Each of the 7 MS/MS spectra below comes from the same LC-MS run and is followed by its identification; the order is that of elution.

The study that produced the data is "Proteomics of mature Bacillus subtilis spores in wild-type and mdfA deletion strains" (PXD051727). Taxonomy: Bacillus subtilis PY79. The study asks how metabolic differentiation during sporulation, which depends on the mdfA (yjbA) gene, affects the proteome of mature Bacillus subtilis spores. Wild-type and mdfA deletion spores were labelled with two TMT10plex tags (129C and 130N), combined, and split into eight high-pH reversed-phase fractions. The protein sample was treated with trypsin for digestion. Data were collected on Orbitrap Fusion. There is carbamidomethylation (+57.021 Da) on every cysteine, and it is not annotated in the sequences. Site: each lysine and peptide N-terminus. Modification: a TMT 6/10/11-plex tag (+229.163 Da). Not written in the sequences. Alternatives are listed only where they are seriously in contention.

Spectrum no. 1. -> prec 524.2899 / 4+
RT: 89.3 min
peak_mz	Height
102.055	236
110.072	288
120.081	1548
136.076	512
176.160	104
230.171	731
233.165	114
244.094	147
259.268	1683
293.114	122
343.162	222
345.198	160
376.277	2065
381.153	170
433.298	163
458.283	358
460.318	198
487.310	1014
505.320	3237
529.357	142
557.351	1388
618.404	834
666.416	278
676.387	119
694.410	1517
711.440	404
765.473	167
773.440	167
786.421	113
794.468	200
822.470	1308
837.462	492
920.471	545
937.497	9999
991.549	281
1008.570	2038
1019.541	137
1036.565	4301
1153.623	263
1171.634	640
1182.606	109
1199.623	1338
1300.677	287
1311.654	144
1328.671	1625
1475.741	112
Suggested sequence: DLVHQDVYEFLEK picked at isotope +1, probability 99%
Fragment assignments: 376.277 y1; 505.320 y2; 618.404 y3; 765.473 y4; 345.198 b1; 458.283 b2; 557.351 b3; 694.410 b4; 822.470 b5; 937.497 b6; 1036.565 b7; 1199.623 b8; 1328.671 b9; 1475.741 b10; 487.310 y2-H2O; 920.471 b6-NH3; 1019.541 b7-NH3; 1182.606 b8-NH3; 1311.654 b9-NH3; 529.357 a3; 666.416 a4; 1008.570 a7; 1171.634 a8; 1300.677 a9; 244.094 int(QD); 293.114 int(YE); 343.162 int(QDV); 381.153 int(HQD); 102.055 imm(E); 110.072 imm(H); 120.081 imm(F); 136.076 imm(Y); 230.171 tag ion

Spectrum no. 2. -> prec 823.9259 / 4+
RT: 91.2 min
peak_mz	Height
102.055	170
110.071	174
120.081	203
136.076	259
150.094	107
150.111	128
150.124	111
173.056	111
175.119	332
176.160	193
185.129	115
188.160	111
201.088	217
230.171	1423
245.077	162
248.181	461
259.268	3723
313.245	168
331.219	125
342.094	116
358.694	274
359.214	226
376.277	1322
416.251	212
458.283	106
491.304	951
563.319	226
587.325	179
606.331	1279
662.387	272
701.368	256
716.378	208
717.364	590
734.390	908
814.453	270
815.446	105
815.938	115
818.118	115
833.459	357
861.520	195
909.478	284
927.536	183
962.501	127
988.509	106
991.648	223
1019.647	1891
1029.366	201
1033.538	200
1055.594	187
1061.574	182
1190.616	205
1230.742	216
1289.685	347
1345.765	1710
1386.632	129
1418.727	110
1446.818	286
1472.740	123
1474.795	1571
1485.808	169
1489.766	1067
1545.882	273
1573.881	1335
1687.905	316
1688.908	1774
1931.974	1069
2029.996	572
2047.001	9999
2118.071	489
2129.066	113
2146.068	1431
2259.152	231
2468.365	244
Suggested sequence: WFVKPNDEVDEDDVLAEVQN[Deamidated]DK, probability 99%
Fragment assignments: 376.277 y1; 491.304 y2; 606.331 y3; 734.390 y4; 833.459 y5; 962.501 y6; 1033.538 y7; 416.251 b1; 563.319 b2; 662.387 b3; 1019.647 b4; 1230.742 b6; 1345.765 b7; 1573.881 b9; 1688.908 b10; 909.478 b11^2; 716.378 y4-H2O; 717.364 y4-NH3; 358.694 y4-H2O^2; 815.446 y5-H2O; 2029.996 b13-H2O; 2129.066 b14-H2O; 991.648 a4; 1545.882 a9; 102.055 imm(E); 120.081 imm(F); 230.171 tag ion

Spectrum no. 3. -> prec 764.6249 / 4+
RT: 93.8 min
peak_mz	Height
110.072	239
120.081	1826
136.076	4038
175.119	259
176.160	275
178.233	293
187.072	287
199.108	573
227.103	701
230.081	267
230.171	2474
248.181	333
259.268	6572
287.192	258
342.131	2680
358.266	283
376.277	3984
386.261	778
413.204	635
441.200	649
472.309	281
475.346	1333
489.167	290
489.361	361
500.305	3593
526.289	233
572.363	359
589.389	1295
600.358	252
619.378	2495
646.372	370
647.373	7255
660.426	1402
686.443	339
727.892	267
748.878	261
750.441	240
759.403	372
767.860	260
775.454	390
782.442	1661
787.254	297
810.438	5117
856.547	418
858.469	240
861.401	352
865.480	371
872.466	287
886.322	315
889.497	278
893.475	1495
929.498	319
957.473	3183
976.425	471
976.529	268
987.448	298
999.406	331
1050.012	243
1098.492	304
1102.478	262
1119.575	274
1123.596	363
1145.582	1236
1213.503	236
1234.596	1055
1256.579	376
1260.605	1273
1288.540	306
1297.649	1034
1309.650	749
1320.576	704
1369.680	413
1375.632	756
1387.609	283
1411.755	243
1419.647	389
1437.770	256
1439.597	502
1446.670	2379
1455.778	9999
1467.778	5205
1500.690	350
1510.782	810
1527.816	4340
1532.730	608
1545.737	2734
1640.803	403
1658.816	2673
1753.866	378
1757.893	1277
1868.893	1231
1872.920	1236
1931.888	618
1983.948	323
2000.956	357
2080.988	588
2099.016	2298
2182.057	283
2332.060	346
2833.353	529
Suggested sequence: GVNFYM[Oxidation]PEDVLVADDFSNDANVK, carrying a sodium ion in place of a proton (+21.982 Da) at an undetermined site, probability 90%
Fragment assignments: 376.277 y1; 475.346 y2; 589.389 y3; 660.426 y4; 775.454 y5; 889.497 y6; 976.529 y7; 1123.596 y8; 1375.632 y10; 1446.670 y11; 1545.737 y12; 1658.816 y13; 1757.893 y14; 1872.920 y15; 2099.016 y17; 1050.012 y17^2; 287.192 b1; 386.261 b2; 500.305 b3; 647.373 b4; 810.438 b5; 957.473 b6; 572.363 y3-NH3; 872.466 y6-NH3; 1640.803 y13-H2O; 1983.948 y16-H2O; 2182.057 y18-CH4SO; 893.475 b6-CH4SO; 1119.575 b8-CH4SO; 1234.596 b9-CH4SO; 1753.866 b14-CH4SO; 1868.893 b15-CH4SO; 2332.060 b19-CH4SO; 358.266 a2; 472.309 a3; 619.378 a4; 782.442 a5; 187.072 int(DA); 199.108 int(PE-CO); 227.103 int(PE); 342.131 int(PED); 441.200 int(PEDV); 489.167 int(M[Oxidation]PED); 120.081 imm(F); 136.076 imm(Y); 230.171 tag ion

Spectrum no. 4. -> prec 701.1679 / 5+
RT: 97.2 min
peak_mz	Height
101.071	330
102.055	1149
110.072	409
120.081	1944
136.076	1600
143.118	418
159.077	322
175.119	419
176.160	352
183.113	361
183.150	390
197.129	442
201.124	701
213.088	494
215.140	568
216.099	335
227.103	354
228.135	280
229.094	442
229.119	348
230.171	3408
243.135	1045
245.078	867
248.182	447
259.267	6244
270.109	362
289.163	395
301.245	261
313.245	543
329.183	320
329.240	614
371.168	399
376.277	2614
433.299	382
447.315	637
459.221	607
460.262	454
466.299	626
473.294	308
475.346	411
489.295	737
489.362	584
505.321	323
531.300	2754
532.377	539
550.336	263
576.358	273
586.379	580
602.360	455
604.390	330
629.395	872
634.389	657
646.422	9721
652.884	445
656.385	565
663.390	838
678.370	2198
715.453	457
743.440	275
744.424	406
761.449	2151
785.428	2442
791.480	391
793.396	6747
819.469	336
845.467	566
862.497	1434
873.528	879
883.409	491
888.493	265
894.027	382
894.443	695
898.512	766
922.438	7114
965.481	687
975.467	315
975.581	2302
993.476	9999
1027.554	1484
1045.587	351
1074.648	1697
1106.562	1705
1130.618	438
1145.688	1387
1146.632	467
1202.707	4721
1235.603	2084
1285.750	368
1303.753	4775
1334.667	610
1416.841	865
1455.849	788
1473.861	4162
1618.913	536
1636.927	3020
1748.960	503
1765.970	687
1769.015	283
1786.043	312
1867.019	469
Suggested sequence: VSDFDEALEVANNTEYGLTGAVITN[Deamidated]NRK picked at isotope +2, probability 90%
Fragment assignments: 376.277 y1; 532.377 y2; 646.422 y3; 761.449 y4; 862.497 y5; 975.581 y6; 1074.648 y7; 1145.688 y8; 1202.707 y9; 1303.753 y10; 1416.841 y11; 1473.861 y12; 1636.927 y13; 1765.970 y14; 1867.019 y15; 329.240 b1; 531.300 b3; 678.370 b4; 793.396 b5; 922.438 b6; 993.476 b7; 1106.562 b8; 1235.603 b9; 1334.667 b10; 629.395 y3-NH3; 743.440 y4-H2O; 744.424 y4-NH3; 845.467 y5-NH3; 1285.750 y10-H2O; 1455.849 y12-H2O; 1618.913 y13-H2O; 975.467 b7-H2O; 301.245 a1; 894.443 a6; 965.481 a7; 159.077 int(TG); 197.129 int(LT-H2O); 201.124 int(EV-CO); 215.140 int(LT); 216.099 int(NT); 228.135 int(GAV); 229.094 int(NN); 229.119 int(EV); 243.135 int(LE); 245.078 int(DE); 329.183 int(GLTG); 102.055 imm(E); 120.081 imm(F); 136.076 imm(Y); 230.171 tag ion

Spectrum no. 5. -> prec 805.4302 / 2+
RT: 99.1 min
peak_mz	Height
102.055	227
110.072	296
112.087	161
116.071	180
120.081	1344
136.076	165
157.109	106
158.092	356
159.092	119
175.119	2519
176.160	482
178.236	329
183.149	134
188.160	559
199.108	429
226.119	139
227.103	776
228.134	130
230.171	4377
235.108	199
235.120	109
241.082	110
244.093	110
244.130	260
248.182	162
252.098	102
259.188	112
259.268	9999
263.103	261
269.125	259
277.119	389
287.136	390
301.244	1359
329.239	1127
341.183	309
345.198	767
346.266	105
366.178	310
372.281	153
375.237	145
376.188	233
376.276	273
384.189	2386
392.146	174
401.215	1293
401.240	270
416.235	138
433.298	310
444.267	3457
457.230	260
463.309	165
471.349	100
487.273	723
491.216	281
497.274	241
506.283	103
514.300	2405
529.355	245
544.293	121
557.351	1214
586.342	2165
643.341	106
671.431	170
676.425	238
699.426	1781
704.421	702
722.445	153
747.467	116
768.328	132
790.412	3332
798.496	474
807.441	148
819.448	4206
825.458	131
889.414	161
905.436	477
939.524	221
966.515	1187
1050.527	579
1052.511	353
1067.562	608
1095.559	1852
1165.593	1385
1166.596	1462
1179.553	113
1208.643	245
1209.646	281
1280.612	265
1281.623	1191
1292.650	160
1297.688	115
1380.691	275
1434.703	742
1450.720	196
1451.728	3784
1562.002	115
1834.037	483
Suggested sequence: VDLFDFELPER picked at isotope +1, probability 99%
Fragment assignments: 175.119 y1; 401.215 y3; 514.300 y4; 643.341 y5; 790.412 y6; 905.436 y7; 1052.511 y8; 1165.593 y9; 1280.612 y10; 329.239 b1; 444.267 b2; 557.351 b3; 704.421 b4; 819.448 b5; 966.515 b6; 1095.559 b7; 1208.643 b8; 157.109 y1-H2O; 158.092 y1-NH3; 287.136 y2-NH3; 384.189 y3-NH3; 497.274 y4-NH3; 301.244 a1; 529.355 a3; 676.425 a4; 1067.562 a7; 199.108 int(PE-CO); 227.103 int(PE); 235.108 int(FD-CO); 263.103 int(FD); 277.119 int(FE); 376.188 int(DLF); 392.146 int(DFE); 491.216 int(DLFD); 102.055 imm(E); 112.087 imm(R-NH3); 120.081 imm(F); 230.171 tag ion; 1166.596 y9 M+1; 1209.646 b8 M+1; 1281.623 y10 M+1

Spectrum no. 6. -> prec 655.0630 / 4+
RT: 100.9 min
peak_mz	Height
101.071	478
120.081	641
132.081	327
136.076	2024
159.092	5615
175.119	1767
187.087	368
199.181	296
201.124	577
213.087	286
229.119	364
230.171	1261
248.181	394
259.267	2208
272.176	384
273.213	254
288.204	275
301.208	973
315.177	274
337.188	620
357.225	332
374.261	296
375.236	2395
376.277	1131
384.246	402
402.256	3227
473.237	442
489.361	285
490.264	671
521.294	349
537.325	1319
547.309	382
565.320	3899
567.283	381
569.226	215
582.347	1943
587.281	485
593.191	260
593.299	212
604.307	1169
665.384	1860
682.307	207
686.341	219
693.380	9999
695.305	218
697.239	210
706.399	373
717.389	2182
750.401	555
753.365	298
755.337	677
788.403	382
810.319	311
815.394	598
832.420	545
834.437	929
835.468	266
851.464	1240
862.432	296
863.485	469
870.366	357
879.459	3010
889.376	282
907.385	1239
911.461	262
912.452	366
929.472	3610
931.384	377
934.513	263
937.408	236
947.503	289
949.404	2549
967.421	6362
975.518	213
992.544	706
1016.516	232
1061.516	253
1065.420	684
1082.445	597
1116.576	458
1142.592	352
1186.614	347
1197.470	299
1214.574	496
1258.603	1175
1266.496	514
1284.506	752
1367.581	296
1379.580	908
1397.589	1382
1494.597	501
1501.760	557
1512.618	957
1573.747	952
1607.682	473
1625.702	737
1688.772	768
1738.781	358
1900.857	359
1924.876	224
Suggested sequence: ATYQWLIDISDDPDLNDSLR with a calcium ion in place of two protons (+37.947 Da) (unlocalised), probability 90%
Fragment assignments: 175.119 y1; 288.204 y2; 375.236 y3; 490.264 y4; 604.307 y5; 717.389 y6; 832.420 y7; 929.472 y8; 1197.470 y10; 1284.506 y11; 1397.589 y12; 1512.618 y13; 1625.702 y14; 1738.781 y15; 1924.876 y16; 301.208 b1; 402.256 b2; 565.320 b3; 693.380 b4; 879.459 b5; 992.544 b6; 1573.747 b11; 1688.772 b12; 1900.857 b14; 357.225 y3-H2O; 473.237 y4-NH3; 587.281 y5-NH3; 815.394 y7-NH3; 911.461 y8-H2O; 912.452 y8-NH3; 1266.496 y11-H2O; 1379.580 y12-H2O; 1494.597 y13-H2O; 1607.682 y14-H2O; 384.246 b2-H2O; 547.309 b3-H2O; 862.432 b5-NH3; 975.518 b6-NH3; 273.213 a1; 374.261 a2; 537.325 a3; 665.384 a4; 851.464 a5; 201.124 int(IS); 213.087 int(DP); 229.119 int(ID); 101.071 imm(Q); 136.076 imm(Y); 159.092 imm(W); 230.171 tag ion

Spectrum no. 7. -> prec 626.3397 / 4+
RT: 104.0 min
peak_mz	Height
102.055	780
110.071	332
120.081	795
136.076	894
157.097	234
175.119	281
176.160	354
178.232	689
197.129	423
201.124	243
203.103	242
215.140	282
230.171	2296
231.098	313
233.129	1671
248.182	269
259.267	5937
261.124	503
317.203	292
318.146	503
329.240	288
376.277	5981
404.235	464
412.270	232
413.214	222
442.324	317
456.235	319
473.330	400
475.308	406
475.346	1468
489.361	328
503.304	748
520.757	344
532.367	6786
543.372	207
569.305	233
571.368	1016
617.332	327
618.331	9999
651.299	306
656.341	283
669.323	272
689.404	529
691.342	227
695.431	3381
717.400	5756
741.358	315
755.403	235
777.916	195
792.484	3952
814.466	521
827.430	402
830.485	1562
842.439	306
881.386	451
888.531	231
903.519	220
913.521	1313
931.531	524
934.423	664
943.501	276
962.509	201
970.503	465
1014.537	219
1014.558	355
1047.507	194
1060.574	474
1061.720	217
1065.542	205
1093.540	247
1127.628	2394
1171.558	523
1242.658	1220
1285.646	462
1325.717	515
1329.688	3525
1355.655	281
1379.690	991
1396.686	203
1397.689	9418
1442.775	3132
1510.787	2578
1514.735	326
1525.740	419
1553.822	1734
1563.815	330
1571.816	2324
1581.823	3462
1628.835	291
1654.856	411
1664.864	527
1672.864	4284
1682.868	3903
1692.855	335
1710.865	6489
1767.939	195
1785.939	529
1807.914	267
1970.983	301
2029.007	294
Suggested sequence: SSVDVLTELSDIAEPYGVK with a sodium ion in place of a proton (+21.982 Da); the site is not settled, probability 90%
Fragment assignments: 376.277 y1; 475.346 y2; 532.367 y3; 695.431 y4; 792.484 y5; 1242.658 y9; 1329.688 y10; 1442.775 y11; 1571.816 y12; 1672.864 y13; 1785.939 y14; 317.203 b1; 404.235 b2; 503.304 b3; 618.331 b4; 717.400 b5; 830.485 b6; 931.531 b7; 1060.574 b8; 1397.689 b11; 1510.787 b12; 1581.823 b13; 1710.865 b14; 1807.914 b15; 1970.983 b16; 903.519 y6-H2O; 656.341 y10-H2O^2; 1654.856 y13-H2O; 1767.939 y14-H2O; 913.521 b7-H2O; 1379.690 b11-H2O; 1563.815 b13-H2O; 1692.855 b14-H2O; 475.308 a3; 689.404 a5; 1553.822 a13; 1682.868 a14; 157.097 int(GV); 197.129 int(LT-H2O); 201.124 int(LS); 203.103 int(TE-CO); 215.140 int(LT); 231.098 int(TE); 233.129 int(PY-CO); 261.124 int(PY); 318.146 int(PYG); 102.055 imm(E); 136.076 imm(Y); 230.171 tag ion